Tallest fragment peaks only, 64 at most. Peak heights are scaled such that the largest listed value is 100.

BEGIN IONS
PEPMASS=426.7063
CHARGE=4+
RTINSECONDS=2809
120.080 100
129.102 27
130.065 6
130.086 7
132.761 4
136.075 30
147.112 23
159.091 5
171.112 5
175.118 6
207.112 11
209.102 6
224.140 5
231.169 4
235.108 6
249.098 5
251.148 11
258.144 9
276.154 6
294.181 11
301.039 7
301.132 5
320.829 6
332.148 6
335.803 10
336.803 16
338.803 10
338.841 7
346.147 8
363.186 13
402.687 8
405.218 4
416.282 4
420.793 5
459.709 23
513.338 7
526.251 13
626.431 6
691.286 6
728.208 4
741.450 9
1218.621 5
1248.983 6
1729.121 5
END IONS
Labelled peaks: 147.112 [y1] | 276.154 [y2] | 363.186 [y3] | 526.251 [y4] | 691.286 [b5] | 346.147 [b5++] | 402.687 [b6++] | 459.709 [b7++] | 129.102 [y1-H2O] | 130.086 [y1-NH3] | 258.144 [y2-H2O] | 251.148 [int HI] | 120.080 [imm F] | 136.075 [imm Y]
Candidates:
1. M[Oxidation]KDYHINIFYSEK [high, 99%]
Mods: oxidation on M1 | Formula: C78H114N18O23S | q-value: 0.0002 | Protein match: HicB-like antitoxin of toxin-antitoxin system domain-containing protein (NITMOv2_3925, A0A0K2GH75) | Residues: 1-13 | Neutral mass: 1702.796 Da | Order not shown by the fragments: M1-H5, I8-F9

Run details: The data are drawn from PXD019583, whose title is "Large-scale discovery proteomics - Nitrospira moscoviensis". The sample is from Nitrospira moscoviensis. Sample conditions: run type: fraction series; strain: M-1; genome: NZ_CP011801.1; material: cells; medium: NOB mineral salts medium with nitrite; setting: membrane bioreactor, steady state; extract: soluble protein fraction, high pH reversed-phase fractionated; fraction: high pH fraction 5. Digestion: trypsin. Acquisition instrument: Q Exactive.